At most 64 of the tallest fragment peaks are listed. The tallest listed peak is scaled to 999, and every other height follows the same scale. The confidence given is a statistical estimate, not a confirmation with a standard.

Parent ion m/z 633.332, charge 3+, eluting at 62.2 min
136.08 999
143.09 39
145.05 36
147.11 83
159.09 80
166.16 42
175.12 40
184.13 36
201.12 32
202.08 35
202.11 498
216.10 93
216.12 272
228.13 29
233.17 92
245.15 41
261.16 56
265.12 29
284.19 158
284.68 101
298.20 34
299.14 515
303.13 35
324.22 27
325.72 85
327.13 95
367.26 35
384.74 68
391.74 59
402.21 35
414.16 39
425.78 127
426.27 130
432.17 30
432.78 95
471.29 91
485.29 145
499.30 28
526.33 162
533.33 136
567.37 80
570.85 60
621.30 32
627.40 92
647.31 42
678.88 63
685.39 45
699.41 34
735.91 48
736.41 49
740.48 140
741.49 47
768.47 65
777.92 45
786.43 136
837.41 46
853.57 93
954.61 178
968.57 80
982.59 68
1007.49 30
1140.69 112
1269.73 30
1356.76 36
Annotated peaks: 147.11 y1, 471.29 y5, 627.40 y6, 740.48 y7, 853.57 y8, 954.61 y9, 1140.69 y10, 570.85 y10^2, 1269.73 y11, 1356.76 y12, 678.88 y12^2, 735.91 y13^2, 786.43 y14^2, 327.13 b2, 777.92 y14-NH3^2, 299.14 a2, 202.08 internal NS, 216.10 internal TN, 228.13 internal GGL, 265.12 internal YT, 303.13 internal TNS, 432.17 internal TNSE, 136.08 Imm-Y, 159.09 Imm-W, 736.41 y13^2 iso1
Candidate: YYTNSEWTIIRPGGLK
Certainty: high, 99%
Modified residues: none | Chemical formula: C88H132N22O25 | Bonds covered: 11 of 15 | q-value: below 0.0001 | Protein's organism: Ectocarpus siliculosus

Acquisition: Material from Ectocarpus siliculosus was analysed. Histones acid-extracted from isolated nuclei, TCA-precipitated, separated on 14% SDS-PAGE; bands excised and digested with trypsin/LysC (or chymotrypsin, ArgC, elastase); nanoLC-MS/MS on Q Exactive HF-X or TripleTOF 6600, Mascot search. Recorded for this sample: strain: Ec32; material: histones from isolated nuclei; extract: acid-extracted histones, SDS-PAGE gel band, protease digest. Protease: trypsin. The fragmentation method was HCD, and the measurements were made on Q Exactive HF-X.